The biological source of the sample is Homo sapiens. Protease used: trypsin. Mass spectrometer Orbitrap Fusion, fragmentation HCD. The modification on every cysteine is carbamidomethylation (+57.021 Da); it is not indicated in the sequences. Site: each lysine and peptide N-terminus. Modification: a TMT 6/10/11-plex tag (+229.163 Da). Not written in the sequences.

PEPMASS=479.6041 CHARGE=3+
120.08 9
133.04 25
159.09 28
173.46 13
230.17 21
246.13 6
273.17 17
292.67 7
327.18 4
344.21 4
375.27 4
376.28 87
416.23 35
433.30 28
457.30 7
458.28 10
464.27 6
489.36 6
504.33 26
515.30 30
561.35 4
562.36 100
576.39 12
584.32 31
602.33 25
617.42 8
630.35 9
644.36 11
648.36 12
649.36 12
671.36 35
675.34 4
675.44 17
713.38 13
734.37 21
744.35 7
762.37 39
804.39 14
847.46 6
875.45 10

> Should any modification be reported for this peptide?
No reportable modification.

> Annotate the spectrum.
  376.28 y1 +K
  562.36 y2 +W
  675.44 y3 +L
  416.23 b2 +AD
  515.30 b3 +V
  602.33 b4 +S
  762.37 b5 +C
  875.45 b6 +L
  273.17 y2-NH3^2+
  584.32 b4-H2O
  744.35 b5-H2O
  734.37 a5
  847.46 a6
  133.04 imm C(cam)
  159.09 imm W
  230.17 cleaved tag

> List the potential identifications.
ADVSCLWK (0.99)

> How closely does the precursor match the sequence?
With a calculated m/z of 479.6039, the error comes to +0.4 ppm.

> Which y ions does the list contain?
y1, y2 and y3.

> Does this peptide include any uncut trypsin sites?
It has none.

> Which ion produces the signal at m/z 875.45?
m/z 875.45 is identified as b6, representing the first 6 residues (ADVSCL), charge 1+.